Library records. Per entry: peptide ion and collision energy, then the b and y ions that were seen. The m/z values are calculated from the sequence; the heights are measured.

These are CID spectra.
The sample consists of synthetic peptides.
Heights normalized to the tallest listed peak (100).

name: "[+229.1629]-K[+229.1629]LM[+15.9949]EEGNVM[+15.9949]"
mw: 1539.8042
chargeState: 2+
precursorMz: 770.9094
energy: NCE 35
masses: [553.320, 587.428, 638.852, 688.386]
heights: [21.4, 7.1, 50.0, 100.0]
ann: ["b5^2", "b1", "b7^2", "b8^2"]

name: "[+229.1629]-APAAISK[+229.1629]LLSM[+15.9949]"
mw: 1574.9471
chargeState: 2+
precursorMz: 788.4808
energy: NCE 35
masses: [253.085, 301.207, 398.260, 469.297, 479.253, 540.334, 549.358, 554.336, 605.900, 638.381, 653.418, 662.442, 705.958, 740.450, 836.511, 923.543, 1036.627, 1097.708, 1107.665, 1210.792, 1275.754, 1410.908]
heights: [2.0, 32.0, 2.0, 4.0, 1.0, 10.0, 16.0, 1.0, 49.0, 11.0, 14.0, 100.0, 72.0, 6.0, 3.0, 11.0, 6.0, 2.0, 4.0, 2.0, 31.0, 1.0]
ann: ["y2", "b1", "b2", "b3", "y4", "b4", "b7^2", "y8^2", "b8^2", "y10^2", "b5", "b9^2", "b10^2", "b6", "y5", "y6", "y7", "b7", "y8", "b8", "y10", "b10"]

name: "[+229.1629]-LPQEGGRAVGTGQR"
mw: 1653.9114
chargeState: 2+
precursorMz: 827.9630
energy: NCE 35
masses: [343.254, 344.690, 360.199, 440.307, 461.247, 479.762, 484.280, 518.268, 519.798, 544.284, 568.366, 569.333, 597.843, 608.313, 617.337, 648.367, 656.839, 676.878, 688.374, 697.408, 740.907, 754.430, 811.451, 844.475, 901.496, 958.518, 967.552, 1038.589, 1087.560, 1137.658, 1194.679, 1295.727, 1312.672, 1352.748, 1480.807]
heights: [94.2, 11.5, 3.8, 3.8, 3.8, 11.5, 5.8, 15.4, 5.8, 1.9, 13.5, 9.6, 1.9, 5.8, 19.2, 28.9, 100.0, 5.8, 34.6, 92.3, 46.1, 11.5, 65.4, 1.9, 3.8, 61.5, 19.2, 7.7, 3.8, 11.5, 5.8, 80.8, 30.8, 5.8, 36.5]
ann: ["b1", "y7^2", "y3", "b2", "y4", "y10^2", "b7^2", "y5", "b8^2", "y11^2", "b3", "b9^2", "b10^2", "y12^2", "y6", "b11^2", "y13^2", "b12^2", "y7", "b4", "b13^2", "b5", "b6", "y8", "y9", "y10", "b7", "b8", "y11", "b9", "b10", "b11", "y13", "b12", "b13"]

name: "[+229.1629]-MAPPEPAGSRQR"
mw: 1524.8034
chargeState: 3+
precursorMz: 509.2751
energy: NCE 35
masses: [175.119, 230.143, 302.170, 303.178, 361.211, 386.215, 432.248, 499.262, 529.301, 547.789, 583.307, 603.332, 612.324, 674.369, 676.353, 755.396, 771.422]
heights: [2.0, 3.0, 1.0, 1.0, 5.0, 100.0, 21.0, 2.0, 4.0, 4.0, 7.0, 2.0, 2.0, 1.0, 6.0, 34.0, 7.0]
ann: ["y1", "y3^2", "y5^2", "y2", "b1", "y7^2", "b2", "y9^2", "b3", "y10^2", "y11^2", "y5", "b10^2", "y6", "b11^2", "b5", "y7"]

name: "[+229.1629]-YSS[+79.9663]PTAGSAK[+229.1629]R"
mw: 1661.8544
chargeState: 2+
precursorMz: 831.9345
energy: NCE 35
masses: [393.234, 480.266, 532.377, 592.305, 603.414, 635.821, 647.264, 690.446, 744.317, 744.879, 747.467, 818.505, 916.401, 919.552, 973.423, 1016.605, 1183.603, 1270.635, 1488.750]
heights: [8.0, 6.0, 3.0, 2.0, 11.0, 2.0, 3.0, 5.0, 12.0, 12.0, 29.0, 10.0, 4.0, 1.0, 2.0, 100.0, 2.0, 3.0, 2.0]
ann: ["b1", "b2", "y2", "y9^2", "y3", "y10^2", "b3", "y4", "b4", "b10^2", "y5", "y6", "b6", "y7", "b7", "y8", "y9", "y10", "b10"]

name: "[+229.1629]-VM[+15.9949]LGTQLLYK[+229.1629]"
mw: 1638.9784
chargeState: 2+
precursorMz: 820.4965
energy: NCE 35
masses: [329.239, 376.276, 476.274, 539.339, 582.863, 589.358, 652.423, 656.381, 747.427, 765.507, 875.486, 893.566, 988.570, 994.613, 1051.635, 1101.654, 1164.719, 1264.717, 1311.754]
heights: [40.0, 60.0, 20.0, 100.0, 20.0, 20.0, 60.0, 40.0, 80.0, 60.0, 20.0, 20.0, 40.0, 20.0, 80.0, 40.0, 40.0, 40.0, 40.0]
ann: ["b1", "y1", "b2", "y2", "y8^2", "b3", "y3", "y9^2", "b5", "y4", "b6", "y5", "b7", "y6", "y7", "b8", "y8", "b9", "y9"]

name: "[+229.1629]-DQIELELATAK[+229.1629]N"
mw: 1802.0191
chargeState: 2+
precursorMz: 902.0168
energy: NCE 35
masses: [345.197, 473.256, 490.319, 544.829, 561.356, 586.340, 662.403, 715.382, 733.441, 828.466, 835.990, 846.525, 957.509, 975.567, 1070.593, 1088.651, 1141.630, 1217.694, 1242.678, 1313.715, 1330.778, 1458.837]
heights: [40.0, 50.0, 20.0, 8.0, 25.0, 35.0, 42.0, 92.0, 50.0, 51.0, 73.0, 59.0, 100.0, 37.0, 62.0, 45.0, 50.0, 43.0, 14.0, 11.0, 20.0, 18.0]
ann: ["b1", "b2", "y2", "y8^2", "y3", "b3", "y4", "b4", "y5", "b5", "b11^2", "y6", "b6", "y7", "b7", "y8", "b8", "y9", "b9", "b10", "y10", "y11"]

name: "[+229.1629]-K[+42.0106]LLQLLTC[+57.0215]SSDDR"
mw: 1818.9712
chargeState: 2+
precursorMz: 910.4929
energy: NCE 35
masses: [290.146, 370.137, 400.276, 405.173, 420.661, 492.205, 513.360, 579.237, 621.378, 626.444, 664.894, 710.859, 739.268, 754.502, 765.924, 823.437, 840.315, 867.586, 953.399, 980.671, 1066.483, 1081.718, 1194.542, 1241.749, 1307.626, 1328.781, 1420.710, 1530.840, 1645.867]
heights: [23.0, 3.0, 75.0, 4.0, 7.0, 5.0, 81.0, 23.0, 4.0, 44.0, 2.0, 6.0, 23.0, 79.0, 2.0, 24.0, 96.0, 94.0, 86.0, 86.0, 65.0, 27.0, 48.0, 12.0, 100.0, 5.0, 83.0, 89.0, 73.0]
ann: ["y2", "y6^2", "b1", "y3", "y7^2", "y4", "b2", "y5", "b8^2", "b3", "b9^2", "y12^2", "y6", "b4", "b11^2", "b12^2", "y7", "b5", "y8", "b6", "y9", "b7", "y10", "b8", "y11", "b9", "y12", "b11", "b12"]

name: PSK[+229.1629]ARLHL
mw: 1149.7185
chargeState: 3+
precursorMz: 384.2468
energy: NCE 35
masses: [132.102, 185.092, 269.161, 269.677, 271.679, 305.195, 307.197, 441.790, 483.824, 510.319, 527.340, 609.383]
heights: [6.0, 1.0, 3.0, 2.0, 3.0, 4.0, 15.0, 6.0, 11.0, 100.0, 23.0, 2.0]
ann: ["y1", "b2", "y2", "y4^2", "b3^2", "y5^2", "b4^2", "b6^2", "y6^2", "b7^2", "y7^2", "y5"]